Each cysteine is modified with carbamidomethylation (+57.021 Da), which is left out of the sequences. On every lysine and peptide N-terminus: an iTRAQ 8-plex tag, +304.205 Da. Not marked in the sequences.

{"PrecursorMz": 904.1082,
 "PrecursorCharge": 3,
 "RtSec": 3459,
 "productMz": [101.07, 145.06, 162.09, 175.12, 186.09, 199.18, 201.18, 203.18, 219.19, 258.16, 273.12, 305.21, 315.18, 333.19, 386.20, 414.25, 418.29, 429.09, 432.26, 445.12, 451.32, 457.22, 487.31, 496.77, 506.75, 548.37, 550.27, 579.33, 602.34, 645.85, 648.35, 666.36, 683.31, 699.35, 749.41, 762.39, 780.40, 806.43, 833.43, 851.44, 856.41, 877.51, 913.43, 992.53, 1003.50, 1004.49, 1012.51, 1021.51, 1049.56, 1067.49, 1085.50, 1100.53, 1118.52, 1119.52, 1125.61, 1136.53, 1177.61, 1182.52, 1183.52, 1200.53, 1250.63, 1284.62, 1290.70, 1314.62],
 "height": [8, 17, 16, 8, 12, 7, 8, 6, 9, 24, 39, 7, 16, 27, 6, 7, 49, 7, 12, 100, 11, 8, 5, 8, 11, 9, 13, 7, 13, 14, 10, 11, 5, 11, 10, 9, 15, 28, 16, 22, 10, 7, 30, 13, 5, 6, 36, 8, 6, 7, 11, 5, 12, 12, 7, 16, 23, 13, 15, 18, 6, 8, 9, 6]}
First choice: LCDFGVSGQLIDSM(+31.99)ANSFVGTR
ID confidence: 35%
Precursor neutral mass: 2709.303 Da
Annotated peaks: 101.07 = immonium Q; 175.12 = y1; 258.16 = y2-H2O; 273.12 = internal SGQ; 305.21 = intact tag; 315.18 = y3-H2O; 333.19 = y3; 386.20 = internal SGQL; 414.25 = y4-H2O; 418.29 = b1; 432.26 = y4; 579.33 = y5; 648.35 = y6-H2O; 666.36 = y6; 762.39 = y7-H2O; 780.40 = y7; 833.43 = y8-H2O; 851.44 = y8

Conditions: Organism: Rattus rattus. Experimental condition: material: INS-1E insulinoma cells; strain: INS-1E. enzyme=trypsin. Instrument: LTQ Orbitrap Velos; fragmentation: HCD.